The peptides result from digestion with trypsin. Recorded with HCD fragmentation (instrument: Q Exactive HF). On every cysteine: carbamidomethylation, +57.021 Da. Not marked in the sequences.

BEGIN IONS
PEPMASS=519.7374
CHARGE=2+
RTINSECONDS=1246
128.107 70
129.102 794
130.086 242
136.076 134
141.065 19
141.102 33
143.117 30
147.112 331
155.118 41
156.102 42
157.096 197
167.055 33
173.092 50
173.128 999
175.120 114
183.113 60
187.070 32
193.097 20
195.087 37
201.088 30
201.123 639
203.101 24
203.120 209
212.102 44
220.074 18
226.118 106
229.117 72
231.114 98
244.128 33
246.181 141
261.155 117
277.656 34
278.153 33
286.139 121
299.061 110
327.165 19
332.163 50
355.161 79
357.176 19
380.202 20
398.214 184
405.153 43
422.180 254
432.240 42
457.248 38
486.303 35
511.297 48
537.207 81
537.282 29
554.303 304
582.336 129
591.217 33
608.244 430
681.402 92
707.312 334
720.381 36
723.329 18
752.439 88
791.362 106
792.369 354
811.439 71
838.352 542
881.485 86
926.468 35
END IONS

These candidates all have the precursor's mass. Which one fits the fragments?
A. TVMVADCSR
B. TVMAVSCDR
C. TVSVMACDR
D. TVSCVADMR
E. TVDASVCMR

TVMVADCSR (A). Tally of matched b and y ions: 8 for A, 6 for B, 3 for C, 3 for D and 4 for E.

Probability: 99%
Fragment annotation: 173.128 -> a2 | 201.123 -> b2 | 838.352 -> y7 | 608.244 -> y5 | 707.312 -> y6 | 422.180 -> y3 | 203.120 -> VM-CO internal | 286.139 -> VAD internal | 175.120 -> y1 | 231.114 -> VM internal | 537.207 -> y4 | 183.113 -> b2-H2O | 332.163 -> b3 | 405.153 -> y3-NH3 | 591.217 -> y5-NH3 | 187.070 -> AD internal